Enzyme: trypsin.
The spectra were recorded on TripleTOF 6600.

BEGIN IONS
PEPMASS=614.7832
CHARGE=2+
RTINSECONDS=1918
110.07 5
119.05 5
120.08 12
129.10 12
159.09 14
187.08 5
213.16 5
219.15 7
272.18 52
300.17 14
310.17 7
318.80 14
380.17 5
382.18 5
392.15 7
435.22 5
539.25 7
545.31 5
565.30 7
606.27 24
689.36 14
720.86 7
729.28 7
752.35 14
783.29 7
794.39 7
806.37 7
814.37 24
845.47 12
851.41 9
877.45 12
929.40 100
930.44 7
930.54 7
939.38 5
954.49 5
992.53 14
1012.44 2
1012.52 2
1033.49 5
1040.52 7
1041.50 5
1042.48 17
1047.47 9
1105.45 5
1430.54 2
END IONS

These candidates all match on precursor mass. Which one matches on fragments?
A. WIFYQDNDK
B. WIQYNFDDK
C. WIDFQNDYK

WIDFQNDYK (C). Matched b and y fragment ions: 3 for A, 3 for B and 5 for C.

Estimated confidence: firm
Interpreted peaks: y(7) 929.40, a(2) 272.18, y(6) 814.37, p-NH3(2+) 606.27, y(8) 1042.48, immonium W 159.09, b(2) 300.17, immonium F 120.08, y(4) 539.25